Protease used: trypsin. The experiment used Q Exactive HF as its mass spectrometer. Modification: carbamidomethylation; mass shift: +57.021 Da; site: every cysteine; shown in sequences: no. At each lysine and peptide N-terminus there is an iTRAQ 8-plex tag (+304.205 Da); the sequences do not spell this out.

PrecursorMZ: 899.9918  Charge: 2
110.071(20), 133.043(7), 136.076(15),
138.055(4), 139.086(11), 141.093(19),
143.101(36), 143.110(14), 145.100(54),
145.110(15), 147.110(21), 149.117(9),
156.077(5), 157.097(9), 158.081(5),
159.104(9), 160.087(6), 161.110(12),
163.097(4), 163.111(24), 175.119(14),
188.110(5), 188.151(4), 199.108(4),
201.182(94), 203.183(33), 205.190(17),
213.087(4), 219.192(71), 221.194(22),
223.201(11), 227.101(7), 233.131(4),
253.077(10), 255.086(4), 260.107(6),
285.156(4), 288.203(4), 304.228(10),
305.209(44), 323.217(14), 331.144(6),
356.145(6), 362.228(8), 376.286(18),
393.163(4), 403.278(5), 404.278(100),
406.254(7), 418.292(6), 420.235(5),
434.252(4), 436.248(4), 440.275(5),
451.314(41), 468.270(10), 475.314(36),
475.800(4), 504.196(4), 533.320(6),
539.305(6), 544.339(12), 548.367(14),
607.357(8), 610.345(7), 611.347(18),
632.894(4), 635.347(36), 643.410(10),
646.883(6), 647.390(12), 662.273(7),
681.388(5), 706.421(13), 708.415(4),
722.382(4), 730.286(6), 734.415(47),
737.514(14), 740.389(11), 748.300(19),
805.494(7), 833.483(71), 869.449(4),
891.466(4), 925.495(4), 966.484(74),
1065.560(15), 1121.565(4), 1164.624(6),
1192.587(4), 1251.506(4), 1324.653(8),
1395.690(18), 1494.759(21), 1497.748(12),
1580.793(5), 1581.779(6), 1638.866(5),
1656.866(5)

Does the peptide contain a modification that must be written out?
No modification to report.

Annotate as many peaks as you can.
404.278: b1; 966.484: y5; 833.483: b5; 734.415: b4; 305.209: whole tag; 451.314: y1; 475.314: b2; 635.347: b3; 611.347: y2; 1395.690: y9; 376.286: a1; 1065.560: y6; 706.421: a4; 740.389: y3; 1324.653: y8; 607.357: a3; 133.043: Imm-C(cam); 805.494: a5; 331.144: int. ACV; 1164.624: y7; 356.145: int. PEE; 891.466: p-17(2+); 722.382: y3-18

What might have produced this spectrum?
VACVVPEECK [near certain, 99%]

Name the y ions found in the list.
y1, y2, y3, y5, y6, y7, y8 and y9.

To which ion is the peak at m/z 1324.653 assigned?
Peak m/z 1324.653 -> y8: the last 8 residues (CVVPEECK), charge 1+.

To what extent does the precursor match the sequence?
Theoretical m/z = 899.9862, thus error = +6.2 ppm.